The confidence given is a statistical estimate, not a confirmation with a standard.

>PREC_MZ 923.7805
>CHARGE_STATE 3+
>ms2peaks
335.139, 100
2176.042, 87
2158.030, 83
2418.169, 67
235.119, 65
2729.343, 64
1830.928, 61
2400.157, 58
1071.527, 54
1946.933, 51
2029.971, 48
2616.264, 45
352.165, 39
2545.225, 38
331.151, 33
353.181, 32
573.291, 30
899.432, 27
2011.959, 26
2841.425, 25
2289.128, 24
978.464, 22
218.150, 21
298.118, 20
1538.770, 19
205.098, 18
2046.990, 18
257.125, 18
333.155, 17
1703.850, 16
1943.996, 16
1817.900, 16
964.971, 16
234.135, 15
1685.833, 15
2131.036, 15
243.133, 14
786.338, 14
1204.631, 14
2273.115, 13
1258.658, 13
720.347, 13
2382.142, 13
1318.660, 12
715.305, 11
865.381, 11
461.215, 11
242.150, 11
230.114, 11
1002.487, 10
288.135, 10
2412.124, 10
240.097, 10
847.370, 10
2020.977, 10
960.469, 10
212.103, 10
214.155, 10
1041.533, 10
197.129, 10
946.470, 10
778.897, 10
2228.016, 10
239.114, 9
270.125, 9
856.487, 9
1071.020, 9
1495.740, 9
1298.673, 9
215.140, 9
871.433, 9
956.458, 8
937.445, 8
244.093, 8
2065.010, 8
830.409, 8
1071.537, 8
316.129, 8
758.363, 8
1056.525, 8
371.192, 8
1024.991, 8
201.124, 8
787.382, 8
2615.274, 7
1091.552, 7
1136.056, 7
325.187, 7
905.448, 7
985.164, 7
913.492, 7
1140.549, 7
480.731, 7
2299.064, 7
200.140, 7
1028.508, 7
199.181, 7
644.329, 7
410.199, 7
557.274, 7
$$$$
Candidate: HPNGTQETILLNHTFNETQIEWF [0.99]
Modifications: none
Chemical formula: C125H181N33O39
Precursor error: +0.1 ppm
Intensity explained: 41%
Bond coverage: 12 of 22
Protein match: Aconitate hydratase, mitochondrial (Aco2, Q99KI0)
Position in protein: 744-766
Organism: Mus musculus
Peptide ends: one end was not made by the enzyme
Residues the ladder does not order: H1-P2, N3-T8, N12-T14, T18-Q19, W22-F23
Fragment matches:
| m/z | ion |
|---|---|
| 235.119 | b2 |
| 331.151 | b3-H2O |
| 352.165 | y2 |
| 353.181 | int(QIE-H2O) |
| 371.192 | int(QIE) |
| 480.731 | b9-H2O++ |
| 557.274 | int(QIEW) |
| 778.897 | b14++ |
| 847.370 | b8-H2O |
| 865.381 | b8 |
| 964.971 | b17-H2O++ |
| 978.464 | b9 |
| 1091.552 | b10 |
| 1136.056 | b20-H2O++ |
| 1204.631 | b11 |
| 1538.770 | b14-H2O |
| 1685.833 | b15-H2O |
| 1703.850 | b15 |
| 1817.900 | b16 |
| 1946.933 | b17 |
| 2029.971 | b18-H2O |
| 2158.030 | b19-H2O |
| 2176.042 | b19 |
| 2289.128 | b20 |
| 2400.157 | b21-H2O |
| 2418.169 | b21 |

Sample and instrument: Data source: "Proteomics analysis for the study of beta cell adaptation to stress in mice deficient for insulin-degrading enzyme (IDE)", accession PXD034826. Species sampled: Mus musculus. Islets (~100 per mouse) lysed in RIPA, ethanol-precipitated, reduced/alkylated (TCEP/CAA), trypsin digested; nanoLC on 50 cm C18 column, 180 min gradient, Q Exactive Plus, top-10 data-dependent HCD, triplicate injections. Recorded for this sample: strain: NOD; material: pancreatic islets. Peptides were generated by digestion with trypsin. The software merged each recognised isotope cluster into one peak at charge 1.